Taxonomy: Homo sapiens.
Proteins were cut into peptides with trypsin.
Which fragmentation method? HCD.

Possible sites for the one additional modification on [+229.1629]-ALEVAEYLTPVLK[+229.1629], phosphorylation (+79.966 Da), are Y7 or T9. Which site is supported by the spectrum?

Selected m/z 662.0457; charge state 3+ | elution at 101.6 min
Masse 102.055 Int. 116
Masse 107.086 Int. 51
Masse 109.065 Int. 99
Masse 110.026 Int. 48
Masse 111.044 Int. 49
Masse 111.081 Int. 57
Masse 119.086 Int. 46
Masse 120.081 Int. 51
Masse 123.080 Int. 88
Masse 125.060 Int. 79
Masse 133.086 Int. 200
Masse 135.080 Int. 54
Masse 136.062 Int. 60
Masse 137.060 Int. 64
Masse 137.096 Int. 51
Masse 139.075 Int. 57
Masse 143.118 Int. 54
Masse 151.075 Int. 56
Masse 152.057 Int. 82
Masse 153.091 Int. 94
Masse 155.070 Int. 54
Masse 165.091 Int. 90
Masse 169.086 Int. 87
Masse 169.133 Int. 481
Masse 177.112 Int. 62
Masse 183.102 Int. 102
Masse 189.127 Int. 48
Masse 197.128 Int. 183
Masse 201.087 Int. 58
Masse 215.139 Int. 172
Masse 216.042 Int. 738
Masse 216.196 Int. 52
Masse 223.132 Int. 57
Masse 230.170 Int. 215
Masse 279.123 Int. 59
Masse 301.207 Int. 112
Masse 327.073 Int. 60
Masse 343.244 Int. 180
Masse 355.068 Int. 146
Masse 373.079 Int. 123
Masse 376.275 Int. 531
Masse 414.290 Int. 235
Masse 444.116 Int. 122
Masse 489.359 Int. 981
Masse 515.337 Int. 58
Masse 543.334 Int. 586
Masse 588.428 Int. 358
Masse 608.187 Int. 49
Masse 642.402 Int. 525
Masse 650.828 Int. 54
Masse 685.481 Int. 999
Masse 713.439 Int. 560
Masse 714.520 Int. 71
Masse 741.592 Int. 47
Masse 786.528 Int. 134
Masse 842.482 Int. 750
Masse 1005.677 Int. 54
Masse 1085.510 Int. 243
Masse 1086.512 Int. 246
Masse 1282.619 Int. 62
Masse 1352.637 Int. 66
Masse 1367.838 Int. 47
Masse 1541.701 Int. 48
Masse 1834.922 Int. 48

The modification is located at Y7, i.e. [+229.1629]-ALEVAEY[+79.9663]LTPVLK[+229.1629]. Take y5 at 786.528 and b7 at 1085.510: this evidence fits Y7 and not T9.

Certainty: secure, 99%
Peak assignments: Imm-E 102.055, internal PV-28 169.133, internal PV 197.128, internal AE 201.087, internal LT 215.139, Imm-Y(ph) 216.042, intact tag 230.170, b1 301.207, y4(2+) 343.244, internal EY[+79.9663]-18 355.068, internal EY[+79.9663] 373.079, y1 376.275, b2 414.290, internal AEY[+79.9663] 444.116, y2 489.359, a3 515.337, b3 543.334, y3 588.428, b4 642.402, y4 685.481, b5 713.439, y5 786.528, b6 842.482, b7 1085.510, b7 isotope 1086.512